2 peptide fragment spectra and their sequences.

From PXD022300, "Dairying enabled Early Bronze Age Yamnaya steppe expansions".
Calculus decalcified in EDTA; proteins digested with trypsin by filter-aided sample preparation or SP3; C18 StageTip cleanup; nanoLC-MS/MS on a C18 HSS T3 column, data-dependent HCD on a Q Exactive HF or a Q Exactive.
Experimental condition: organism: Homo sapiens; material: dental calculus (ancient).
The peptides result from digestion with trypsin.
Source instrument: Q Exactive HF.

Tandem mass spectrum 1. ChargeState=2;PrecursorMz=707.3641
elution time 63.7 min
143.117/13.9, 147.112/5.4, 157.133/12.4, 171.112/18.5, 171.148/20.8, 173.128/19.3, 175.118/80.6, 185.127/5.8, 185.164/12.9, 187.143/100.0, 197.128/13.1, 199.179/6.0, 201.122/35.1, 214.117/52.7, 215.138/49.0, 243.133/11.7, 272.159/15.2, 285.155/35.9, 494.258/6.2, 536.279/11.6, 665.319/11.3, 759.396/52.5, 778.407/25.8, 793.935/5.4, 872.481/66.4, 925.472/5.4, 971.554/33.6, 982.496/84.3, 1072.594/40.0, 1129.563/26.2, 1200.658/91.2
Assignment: VNAFGFIETPYR (confident)
Labelled peaks: 175.118 y1+; 214.117 b2+; 285.155 b3+; 536.279 y4+; 665.319 y5+; 778.407 y6+; 925.472 y7+; 982.496 y8+; 1129.563 y9+

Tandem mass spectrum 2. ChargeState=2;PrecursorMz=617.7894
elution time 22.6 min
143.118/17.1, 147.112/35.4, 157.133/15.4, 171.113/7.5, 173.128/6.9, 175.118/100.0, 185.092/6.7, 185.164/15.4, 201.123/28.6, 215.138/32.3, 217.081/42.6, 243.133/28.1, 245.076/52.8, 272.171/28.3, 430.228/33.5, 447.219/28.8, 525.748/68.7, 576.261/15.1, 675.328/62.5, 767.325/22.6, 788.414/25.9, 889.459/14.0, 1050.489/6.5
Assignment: DETTLVEGAGDK (probable)
Labelled peaks: 147.112 y1+; 217.081 a2+; 245.076 b2+; 447.219 y5+; 576.261 y6+; 675.328 y7+; 788.414 y8+; 889.459 y9+